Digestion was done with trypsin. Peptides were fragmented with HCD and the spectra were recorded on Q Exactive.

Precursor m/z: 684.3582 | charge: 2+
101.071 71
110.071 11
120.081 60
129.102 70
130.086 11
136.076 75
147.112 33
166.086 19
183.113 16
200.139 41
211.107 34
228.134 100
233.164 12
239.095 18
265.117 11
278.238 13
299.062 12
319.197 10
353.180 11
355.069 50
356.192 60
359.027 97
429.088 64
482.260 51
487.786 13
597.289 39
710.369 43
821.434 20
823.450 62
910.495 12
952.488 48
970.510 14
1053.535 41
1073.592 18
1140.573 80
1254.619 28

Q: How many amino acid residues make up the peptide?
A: Residues: 12.

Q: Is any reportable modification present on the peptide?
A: No modifications to list.

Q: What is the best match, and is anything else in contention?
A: INSTELLDYATK (very high)

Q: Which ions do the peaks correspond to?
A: {"y1-18": 129.102, "y1-17": 130.086, "immonium Y": 136.076, "y1": 147.112, "a2": 200.139, "b2-17": 211.107, "b2": 228.134, "y3": 319.197, "y4": 482.260, "y5": 597.289, "y6": 710.369, "y7": 823.450, "y8": 952.488, "y9": 1053.535, "y10": 1140.573, "y11": 1254.619}

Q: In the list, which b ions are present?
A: b2.

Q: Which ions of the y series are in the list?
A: y1, y3, y4, y5, y6, y7, y8, y9, y10 and y11.

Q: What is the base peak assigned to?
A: The signal at m/z 228.134 is annotated b2: the first 2 residues (IN), charge 1+.

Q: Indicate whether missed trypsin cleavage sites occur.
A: None were missed.